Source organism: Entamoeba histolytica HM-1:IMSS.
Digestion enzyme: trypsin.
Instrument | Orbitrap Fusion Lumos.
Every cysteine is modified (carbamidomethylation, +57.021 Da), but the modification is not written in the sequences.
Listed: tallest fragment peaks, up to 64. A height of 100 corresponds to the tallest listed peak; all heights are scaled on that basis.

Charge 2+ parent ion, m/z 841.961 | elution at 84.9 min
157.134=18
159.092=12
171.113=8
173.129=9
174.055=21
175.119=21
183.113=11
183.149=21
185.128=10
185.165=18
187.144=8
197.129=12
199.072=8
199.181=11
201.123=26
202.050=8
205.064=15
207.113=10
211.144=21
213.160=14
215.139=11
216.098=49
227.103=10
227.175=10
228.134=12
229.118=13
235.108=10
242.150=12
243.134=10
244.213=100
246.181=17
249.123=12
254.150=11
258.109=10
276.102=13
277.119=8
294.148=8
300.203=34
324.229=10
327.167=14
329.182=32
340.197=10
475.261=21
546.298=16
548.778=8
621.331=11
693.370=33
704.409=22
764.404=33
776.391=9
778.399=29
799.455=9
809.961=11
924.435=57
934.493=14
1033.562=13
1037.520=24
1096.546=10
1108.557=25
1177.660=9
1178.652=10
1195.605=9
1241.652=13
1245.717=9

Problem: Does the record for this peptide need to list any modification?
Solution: Yes. Reportable: oxidation on M9.

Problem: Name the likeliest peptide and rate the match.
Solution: TNLIHQIEM[+15.9949]VLEVK, probability 0.99

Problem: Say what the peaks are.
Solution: 199.072 -> b2-NH3, 216.098 -> b2, 246.181 -> y2, 329.182 -> b3, 475.261 -> b8++, 548.778 -> b9++, 621.331 -> y10++, 799.455 -> y7-CH4SO, 809.961 -> parent-CH4SO++, 1096.546 -> b9, 1177.660 -> y10-CH4SO, 1195.605 -> b10, 1241.652 -> y10

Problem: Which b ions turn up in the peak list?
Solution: b2, b3, b8, b9 and b10.

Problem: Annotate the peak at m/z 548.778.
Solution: Peak at m/z 548.778, assigned b9++: the first 9 residues (TNLIHQIEM), charge 2+.

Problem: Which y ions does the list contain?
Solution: y2 and y10.

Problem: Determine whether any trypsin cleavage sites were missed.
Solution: Zero.